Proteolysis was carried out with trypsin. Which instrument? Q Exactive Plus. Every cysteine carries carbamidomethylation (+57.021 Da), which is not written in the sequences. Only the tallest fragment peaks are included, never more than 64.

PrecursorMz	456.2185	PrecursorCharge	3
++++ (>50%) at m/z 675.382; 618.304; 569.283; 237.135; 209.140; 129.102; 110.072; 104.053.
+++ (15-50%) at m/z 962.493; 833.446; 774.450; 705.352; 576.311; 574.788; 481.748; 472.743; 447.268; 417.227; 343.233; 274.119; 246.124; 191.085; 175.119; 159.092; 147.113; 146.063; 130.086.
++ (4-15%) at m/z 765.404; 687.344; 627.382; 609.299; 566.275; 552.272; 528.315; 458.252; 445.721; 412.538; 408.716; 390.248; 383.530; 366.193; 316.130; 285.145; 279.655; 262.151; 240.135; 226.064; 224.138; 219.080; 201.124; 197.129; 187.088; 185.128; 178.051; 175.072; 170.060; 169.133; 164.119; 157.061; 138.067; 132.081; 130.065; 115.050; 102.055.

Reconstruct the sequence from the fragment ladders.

Precursor m/z 456.2185, charge 3+, neutral mass 1365.634 Da.

Here is the y series, read from the C-terminus and starting from water plus a proton (19.018):
y1 175.119: +156.101 = R
y2 262.151: +87.032 = S
y3 390.248: +128.097 = K
y4 447.268: +57.020 = G
y5 576.311: +129.043 = E
y6 705.352: +129.041 = E
y7 833.446: +128.094 = K
y8 962.493: +129.047 = E
Subtracting the last y ion from MH+: 404.15 = a gap, left open

What the steps support is <404.15>EKEEGKSR; they leave the rest open.

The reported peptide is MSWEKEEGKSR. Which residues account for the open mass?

The gap of 404.15 is MSW, calculated 404.152.
Whole peptide: calculated 1365.635 Da, measured 1365.634.

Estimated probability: 0.99
Interpreted peaks: 175.12 y1, 262.15 y2, 390.25 y3, 447.27 y4, 224.14 y4^2+, 576.31 y5, 705.35 y6, 833.45 y7, 417.23 y7^2+, 962.49 y8, 481.75 y8^2+, 574.79 y9^2+, 383.53 y9^3+, 618.30 y10^2+, 412.54 y10^3+, 219.08 b2, 279.66 y5-H2O^2+, 687.34 y6-H2O, 408.72 y7-NH3^2+, 472.74 y8-H2O^2+, 566.28 y9-NH3^2+, 609.30 y10-H2O^2+, 191.09 a2, 246.12 internal-SW-CO, 274.12 internal-SW, 316.13 internal-WE, 102.06 Imm-E, 104.05 Imm-M, 159.09 Imm-W
Probably mixed in: HVFGQPVK, charge 2, m/z 456.26; its peaks: 147.11 y1, 237.14 b2, 343.23 y3, 528.32 y5, 569.28 b5, 675.38 y6, 765.40 b7, 774.45 y7